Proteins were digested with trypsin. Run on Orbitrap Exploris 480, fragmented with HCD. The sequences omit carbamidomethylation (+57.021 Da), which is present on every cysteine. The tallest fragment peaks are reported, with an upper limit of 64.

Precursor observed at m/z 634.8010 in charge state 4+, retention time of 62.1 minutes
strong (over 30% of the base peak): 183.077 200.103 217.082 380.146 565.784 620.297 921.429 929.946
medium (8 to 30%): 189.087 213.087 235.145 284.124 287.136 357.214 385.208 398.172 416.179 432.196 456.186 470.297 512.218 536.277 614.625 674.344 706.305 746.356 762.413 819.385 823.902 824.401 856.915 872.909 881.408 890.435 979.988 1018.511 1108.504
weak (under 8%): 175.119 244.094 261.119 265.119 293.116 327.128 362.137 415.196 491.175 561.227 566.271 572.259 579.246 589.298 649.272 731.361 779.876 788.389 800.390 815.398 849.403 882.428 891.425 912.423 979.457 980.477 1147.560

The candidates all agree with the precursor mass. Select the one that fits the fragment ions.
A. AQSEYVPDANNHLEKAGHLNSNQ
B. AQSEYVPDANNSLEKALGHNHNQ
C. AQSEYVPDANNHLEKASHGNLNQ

B
Matched b and y ion counts: 13 for A, 20 for B and 13 for C.

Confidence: 0.99
Annotated peaks:
y17++ 929.946
int. SE 217.082
int. SEY 380.146
b2 200.103
b2-NH3 183.077
y17+++ 620.297
y17-NH3++ 921.429
y16++ 881.408
y6 706.305
y3 398.172
b15++ isotope 824.401
y8 890.435
b15++ 823.902
int. SE-CO 189.087
int. PD 213.087
y4 512.218
y12++ 674.344
y7 819.385
y9 1018.511
b3 287.136
y16-NH3++ 872.909
b4 416.179
int. PDA 284.124
b5 579.246
int. EY 293.116
y14++ 788.389
y2 261.119
y13++ 731.361
y2-NH3 244.094
y15-NH3++ 815.398
y5 649.272
y10 1147.560
y14-NH3++ 779.876
int. EY-CO 265.119
int. SEY-H2O 362.137
b5-H2O 561.227